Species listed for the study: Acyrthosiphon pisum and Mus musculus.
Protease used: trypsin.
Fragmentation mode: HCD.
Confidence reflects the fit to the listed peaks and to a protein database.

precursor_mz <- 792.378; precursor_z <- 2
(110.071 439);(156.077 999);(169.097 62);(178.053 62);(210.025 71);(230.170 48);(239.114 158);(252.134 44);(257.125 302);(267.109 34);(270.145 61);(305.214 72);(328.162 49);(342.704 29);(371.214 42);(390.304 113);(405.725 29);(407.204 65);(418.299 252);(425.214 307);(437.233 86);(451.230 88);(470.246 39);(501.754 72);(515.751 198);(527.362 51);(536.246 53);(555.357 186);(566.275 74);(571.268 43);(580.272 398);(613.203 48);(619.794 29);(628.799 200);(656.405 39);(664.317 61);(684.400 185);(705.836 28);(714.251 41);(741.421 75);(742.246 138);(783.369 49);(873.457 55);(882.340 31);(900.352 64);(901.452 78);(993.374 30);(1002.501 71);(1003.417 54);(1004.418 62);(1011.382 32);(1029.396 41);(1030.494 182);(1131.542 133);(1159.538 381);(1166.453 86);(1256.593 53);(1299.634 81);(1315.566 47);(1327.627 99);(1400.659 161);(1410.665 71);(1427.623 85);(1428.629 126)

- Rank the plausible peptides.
  (+304.21)-IHEGC(+57.02)EEPATH - confident

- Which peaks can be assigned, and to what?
  m/z 110.071: imm. H
m/z 156.077: y1
m/z 169.097: int(PA)
m/z 239.114: y2-18
m/z 252.134: int(PAT-18)
m/z 257.125: y2
m/z 267.109: int(HE)
m/z 270.145: int(PAT)
m/z 305.214: intact tag
m/z 328.162: y3
m/z 390.304: a1
m/z 407.204: y4-18
m/z 418.299: b1
m/z 425.214: y4
m/z 451.230: b5^2+
m/z 515.751: b6^2+
m/z 527.362: a2
m/z 536.246: y5-18
m/z 555.357: b2
m/z 571.268: b7-18^2+
m/z 580.272: b7^2+
m/z 619.794: b8-18^2+
m/z 628.799: b8^2+
m/z 656.405: a3
m/z 664.317: b9^2+
m/z 684.400: b3
m/z 705.836: b10-18^2+
m/z 741.421: b4
m/z 783.369: p-18^2+
m/z 873.457: a5
m/z 882.340: y8-18
m/z 900.352: y8
m/z 901.452: b5
m/z 1002.501: a6
m/z 1011.382: y9-18
m/z 1029.396: y9
m/z 1030.494: b6
m/z 1131.542: a7
m/z 1159.538: b7
m/z 1166.453: y10
m/z 1256.593: b8
m/z 1299.634: a9
m/z 1327.627: b9
m/z 1410.665: b10-18